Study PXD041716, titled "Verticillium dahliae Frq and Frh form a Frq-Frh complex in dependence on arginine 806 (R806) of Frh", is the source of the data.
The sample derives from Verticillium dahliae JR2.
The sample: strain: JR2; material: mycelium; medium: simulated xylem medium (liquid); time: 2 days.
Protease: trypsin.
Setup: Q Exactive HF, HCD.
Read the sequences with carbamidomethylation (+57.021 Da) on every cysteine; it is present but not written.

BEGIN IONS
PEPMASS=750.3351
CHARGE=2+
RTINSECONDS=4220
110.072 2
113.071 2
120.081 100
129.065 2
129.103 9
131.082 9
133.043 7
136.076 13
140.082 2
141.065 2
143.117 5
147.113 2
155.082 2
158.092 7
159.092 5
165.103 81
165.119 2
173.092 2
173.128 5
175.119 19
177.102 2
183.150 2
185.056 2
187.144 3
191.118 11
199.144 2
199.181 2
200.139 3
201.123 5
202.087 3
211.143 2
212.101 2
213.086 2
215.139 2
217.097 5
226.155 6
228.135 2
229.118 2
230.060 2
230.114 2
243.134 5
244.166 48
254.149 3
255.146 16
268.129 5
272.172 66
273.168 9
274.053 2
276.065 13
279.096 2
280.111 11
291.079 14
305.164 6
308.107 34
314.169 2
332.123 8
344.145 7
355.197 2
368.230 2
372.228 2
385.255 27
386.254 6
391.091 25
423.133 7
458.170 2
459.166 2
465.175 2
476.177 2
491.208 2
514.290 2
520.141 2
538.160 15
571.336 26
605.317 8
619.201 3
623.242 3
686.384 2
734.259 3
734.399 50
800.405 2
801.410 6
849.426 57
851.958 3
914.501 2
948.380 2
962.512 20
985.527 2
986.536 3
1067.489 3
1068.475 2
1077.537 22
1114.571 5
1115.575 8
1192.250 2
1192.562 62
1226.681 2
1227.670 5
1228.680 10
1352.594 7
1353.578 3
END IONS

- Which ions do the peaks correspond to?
  y1 +R (175.119), y2 +P (272.172), y3 +L (385.255), y4 +W (571.336), y5 +Y (734.399), y6 +D (849.426), y7 +I (962.512), y8 +D (1077.537), y9 +D (1192.562), y10 +C (1352.594), b2 +FC (308.107), b3 +D (423.133), b4 +D (538.160), y1-NH3 (158.092), y2-NH3 (255.146), y3-NH3 (368.230), a2 (280.111), internal LP-CO (183.150), internal DI-CO (201.123), internal LP (211.143), internal DI (229.118), internal CD (276.065), internal DY (279.096), internal DDI (344.145), internal CDD (391.091), internal DYW (465.175), immonium F (120.081), immonium C(cam) (133.043), immonium Y (136.076), immonium W (159.092)

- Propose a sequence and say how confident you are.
  FCDDIDYWLPR
Certainty: 99%

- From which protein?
  galacturonan 1,4-alpha-galacturonidase (BJF96_g3779, A0A2J8CUH7), residues 106 to 116.

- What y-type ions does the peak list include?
  y1, y2, y3, y4, y5, y6, y7, y8, y9 and y10.

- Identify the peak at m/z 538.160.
  The peak at m/z 538.160 is b4: the first 4 residues (FCDD), charge 1+.